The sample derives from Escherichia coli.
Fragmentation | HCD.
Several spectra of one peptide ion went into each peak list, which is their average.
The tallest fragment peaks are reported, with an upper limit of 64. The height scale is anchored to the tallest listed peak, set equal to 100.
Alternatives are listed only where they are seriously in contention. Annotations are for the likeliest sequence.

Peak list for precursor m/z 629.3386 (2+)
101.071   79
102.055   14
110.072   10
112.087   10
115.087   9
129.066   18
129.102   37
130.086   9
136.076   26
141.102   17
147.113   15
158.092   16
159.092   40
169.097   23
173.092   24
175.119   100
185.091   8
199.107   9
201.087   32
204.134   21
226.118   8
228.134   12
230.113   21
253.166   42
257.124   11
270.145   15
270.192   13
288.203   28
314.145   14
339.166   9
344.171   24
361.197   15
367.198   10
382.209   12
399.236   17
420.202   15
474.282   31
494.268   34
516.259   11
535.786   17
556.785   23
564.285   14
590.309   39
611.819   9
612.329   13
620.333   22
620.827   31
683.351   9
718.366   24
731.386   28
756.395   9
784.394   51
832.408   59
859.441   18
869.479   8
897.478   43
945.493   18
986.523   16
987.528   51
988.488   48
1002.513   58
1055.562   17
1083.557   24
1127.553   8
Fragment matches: y1 175.12 | y2 361.20 | y3 474.28 | y6 731.39 | y7 859.44 | y8 988.49 | b2 270.19 | b3 399.24 | b7 784.39 | b8 897.48 | b9 1083.56 | y1-NH3 158.09 | y2-NH3 344.17 | y9-NH3 1127.55 | y9-NH3 2+ 564.29 | b2-NH3 253.17 | b3-NH3 382.21 | a7 756.40 | a8 869.48 | a9 1055.56 | precursor-H2O 2+ 620.33 | precursor-NH3 2+ 620.83 | int. QGA 257.12 | Q immonium 101.07 | E immonium 102.06 | R-NH3 immonium 112.09 | W immonium 159.09
First choice: LREQGAELWR
Confidence in the match: secure, 99%
Chemical formula: C55H88N18O16
Share of listed intensity explained: 49%